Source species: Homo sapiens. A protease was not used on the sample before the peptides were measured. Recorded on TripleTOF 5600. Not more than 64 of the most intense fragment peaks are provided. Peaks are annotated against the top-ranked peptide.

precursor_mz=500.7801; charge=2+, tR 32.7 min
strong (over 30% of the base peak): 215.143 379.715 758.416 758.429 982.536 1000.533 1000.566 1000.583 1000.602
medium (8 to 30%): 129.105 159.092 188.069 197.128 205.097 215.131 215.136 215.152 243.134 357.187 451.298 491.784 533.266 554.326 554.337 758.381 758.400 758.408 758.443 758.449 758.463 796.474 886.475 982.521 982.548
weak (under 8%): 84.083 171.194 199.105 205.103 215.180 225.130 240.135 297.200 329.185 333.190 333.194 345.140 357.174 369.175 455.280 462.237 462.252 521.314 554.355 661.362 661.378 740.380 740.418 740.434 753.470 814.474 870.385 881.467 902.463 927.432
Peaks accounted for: 205.097 y1 +W | 333.194 y2 +K | 462.237 y3 +E | 533.266 y4 +A | 661.362 y5 +K | 758.416 y6 +P | 379.715 y6²⁺ | 243.134 b2 +EL | 740.418 y6-H2O | 521.314 b5-H2O | 215.136 a2 | 159.092 imm(W)
Shortlist: {"ELPKAEKW": "99%"}
Intensity explained: 18%; Bond coverage: 6 of 7; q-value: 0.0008